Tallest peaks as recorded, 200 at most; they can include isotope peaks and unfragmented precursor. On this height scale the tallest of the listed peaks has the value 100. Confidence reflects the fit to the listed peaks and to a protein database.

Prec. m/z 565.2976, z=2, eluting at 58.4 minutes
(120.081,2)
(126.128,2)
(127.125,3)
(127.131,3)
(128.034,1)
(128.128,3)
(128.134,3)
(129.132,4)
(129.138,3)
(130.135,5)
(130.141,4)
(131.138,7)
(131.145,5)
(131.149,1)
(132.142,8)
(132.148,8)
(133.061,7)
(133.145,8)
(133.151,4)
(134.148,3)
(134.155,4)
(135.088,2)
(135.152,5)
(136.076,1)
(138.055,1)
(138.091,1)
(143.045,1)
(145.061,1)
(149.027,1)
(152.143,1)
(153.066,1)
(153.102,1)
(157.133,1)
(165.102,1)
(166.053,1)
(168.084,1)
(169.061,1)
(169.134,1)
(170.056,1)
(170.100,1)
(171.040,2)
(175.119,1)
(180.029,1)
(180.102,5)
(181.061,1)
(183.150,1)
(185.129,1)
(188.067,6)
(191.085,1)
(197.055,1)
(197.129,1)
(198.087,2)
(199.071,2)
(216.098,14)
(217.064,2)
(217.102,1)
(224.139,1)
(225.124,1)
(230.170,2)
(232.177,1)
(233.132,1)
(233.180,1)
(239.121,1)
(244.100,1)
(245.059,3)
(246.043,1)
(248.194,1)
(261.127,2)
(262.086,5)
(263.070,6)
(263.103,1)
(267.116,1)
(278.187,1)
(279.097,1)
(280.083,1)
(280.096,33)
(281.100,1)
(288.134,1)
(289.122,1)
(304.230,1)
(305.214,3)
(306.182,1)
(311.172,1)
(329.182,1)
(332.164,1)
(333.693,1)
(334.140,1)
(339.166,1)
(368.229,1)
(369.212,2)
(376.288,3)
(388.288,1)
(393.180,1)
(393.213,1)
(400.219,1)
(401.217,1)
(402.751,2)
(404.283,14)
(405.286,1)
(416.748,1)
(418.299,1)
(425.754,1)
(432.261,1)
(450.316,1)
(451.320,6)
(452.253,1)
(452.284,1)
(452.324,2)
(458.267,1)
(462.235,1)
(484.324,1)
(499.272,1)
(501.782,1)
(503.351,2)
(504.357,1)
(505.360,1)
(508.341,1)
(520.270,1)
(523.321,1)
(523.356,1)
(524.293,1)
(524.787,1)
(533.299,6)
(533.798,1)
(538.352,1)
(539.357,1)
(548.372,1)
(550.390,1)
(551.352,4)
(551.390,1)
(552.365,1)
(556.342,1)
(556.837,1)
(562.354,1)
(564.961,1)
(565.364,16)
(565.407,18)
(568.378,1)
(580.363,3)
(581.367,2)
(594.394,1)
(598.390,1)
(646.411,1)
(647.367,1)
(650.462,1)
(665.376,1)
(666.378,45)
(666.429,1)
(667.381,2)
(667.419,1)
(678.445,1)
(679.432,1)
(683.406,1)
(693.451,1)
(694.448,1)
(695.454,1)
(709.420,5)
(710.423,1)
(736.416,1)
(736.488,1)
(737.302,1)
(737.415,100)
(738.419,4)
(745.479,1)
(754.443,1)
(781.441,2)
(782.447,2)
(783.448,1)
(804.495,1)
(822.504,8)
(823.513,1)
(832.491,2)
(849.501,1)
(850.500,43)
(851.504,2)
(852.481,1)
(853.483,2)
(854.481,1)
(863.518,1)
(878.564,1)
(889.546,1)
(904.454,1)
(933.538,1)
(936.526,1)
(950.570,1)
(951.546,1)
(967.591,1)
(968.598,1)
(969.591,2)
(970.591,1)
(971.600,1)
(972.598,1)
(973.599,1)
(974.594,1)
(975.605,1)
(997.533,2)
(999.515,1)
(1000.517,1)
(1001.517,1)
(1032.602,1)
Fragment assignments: {"280.096": "y2 +M[Oxidation]N", "393.180": "y3 +I", "404.283": "b1 +[TMTpro]-V", "551.352": "b2 +F", "666.378": "b3 +D", "737.415": "b4 +A", "850.500": "b5 +I", "997.533": "b6 +M[Oxidation]", "216.098": "y2-CH4SO", "262.086": "y2-H2O", "263.070": "y2-NH3", "329.182": "y3-CH4SO", "400.219": "y4-CH4SO", "832.491": "b5-H2O", "933.538": "b6-CH4SO", "376.288": "a1", "523.356": "a2", "709.420": "a4", "822.504": "a5", "533.299": "precursor-CH4SO^2", "157.133": "int AI-CO", "185.129": "int AI", "233.132": "int IM[Oxidation]-CO", "261.127": "int IM[Oxidation]", "263.103": "int FD", "332.164": "int AIM[Oxidation]", "334.140": "int FDA", "120.081": "Imm-F", "305.214": "cleaved tag", "126.128": "reporter", "127.125": "reporter", "127.131": "reporter", "128.128": "reporter", "128.134": "reporter", "129.132": "reporter", "129.138": "reporter", "130.135": "reporter", "130.141": "reporter", "131.138": "reporter", "131.145": "reporter", "131.149": "reporter", "132.142": "reporter", "132.148": "reporter", "133.145": "reporter", "133.151": "reporter", "134.148": "reporter", "134.155": "reporter", "135.152": "reporter", "217.102": "y2-CH4SO isotope", "281.100": "y2 isotope", "405.286": "b1 isotope", "533.798": "precursor-CH4SO^2 isotope", "667.381": "b3 isotope", "710.423": "a4 isotope", "738.419": "b4 isotope", "823.513": "a5 isotope", "851.504": "b5 isotope"}
Interpretation: [TMTpro]-VFDAIM[Oxidation]N - confident
Modified residues: a TMTpro tag on the N-terminus and oxidation on M6
Formula: C44[13C]7H81N9[15N]2O15S
Error: -0.3 ppm
Share of listed intensity explained: 71%
Cleavages seen: 6 of 6
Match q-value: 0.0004
From protein: Elongation factor 2 (Eef2, P58252)
Cleavage: one end was not made by the enzyme
Order not fixed by the main ion series: none

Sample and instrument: Species: Mus musculus. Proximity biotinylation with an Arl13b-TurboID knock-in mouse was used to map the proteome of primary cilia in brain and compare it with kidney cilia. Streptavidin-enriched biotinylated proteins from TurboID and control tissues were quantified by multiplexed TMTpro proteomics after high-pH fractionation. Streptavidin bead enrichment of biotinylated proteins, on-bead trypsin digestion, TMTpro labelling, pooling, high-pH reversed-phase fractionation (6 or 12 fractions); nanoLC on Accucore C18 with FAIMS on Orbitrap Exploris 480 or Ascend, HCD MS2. Conditions of this sample: extract: streptavidin-enriched biotinylated proteins; fraction: fraction 6. The protease used was trypsin. MS2 fragmentation method: HCD.